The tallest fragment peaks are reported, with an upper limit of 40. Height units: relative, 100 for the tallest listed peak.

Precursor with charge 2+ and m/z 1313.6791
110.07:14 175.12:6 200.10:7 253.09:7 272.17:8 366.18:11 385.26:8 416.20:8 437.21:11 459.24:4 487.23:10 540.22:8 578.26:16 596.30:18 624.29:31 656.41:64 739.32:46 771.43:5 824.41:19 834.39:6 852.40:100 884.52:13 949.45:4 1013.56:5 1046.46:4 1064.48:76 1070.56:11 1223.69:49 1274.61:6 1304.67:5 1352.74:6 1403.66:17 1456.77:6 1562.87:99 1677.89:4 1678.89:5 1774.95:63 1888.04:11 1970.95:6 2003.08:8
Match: AQCLAHDLPDPLEPLEIDGTLLPR [99%]
Calculated monoisotopic mass: 2625.3472 Da; Precursor mass error: -1.4 ppm; Intensity explained: 94%; From protein: Glycerol-3-phosphate acyltransferase (plsB, P58130); Position in protein: 58-81; Measured neutral mass: 2625.344 Da; Residues whose order the peaks leave open: A1-Q2, C3-L4, P11-L12, P14-L15, G19-L21, P23-R24
Matched peaks:
110.07 14 Imm-H
175.12 6 unassigned
200.10 7 b2
253.09 7 internal HD
272.17 8 y2
366.18 11 internal HDL
385.26 8 y3
416.20 8 b4
437.21 11 internal LAHD
459.24 4 a5
487.23 10 b5
540.22 8 unassigned
578.26 16 unassigned
596.30 18 a6
624.29 31 b6
656.41 64 y6
739.32 46 b7
771.43 5 y7
824.41 19 a8
834.39 6 b8-H2O
852.40 100 b8
884.52 13 y8
949.45 4 b9
1013.56 5 y9
1046.46 4 b10-H2O
1064.48 76 b10
1070.56 11 y19²⁺
1223.69 49 y11
1274.61 6 b12
1304.67 5 p-H2O²⁺
1352.74 6 y12
1403.66 17 b13
1456.77 6 unassigned
1562.87 99 y14
1677.89 4 y15
1678.89 5 y15 isotope
1774.95 63 y16
1888.04 11 y17
1970.95 6 b18
2003.08 8 unassigned

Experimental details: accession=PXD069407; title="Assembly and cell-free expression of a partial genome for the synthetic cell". Protease used: trypsin. Spectra were acquired on Q Exactive.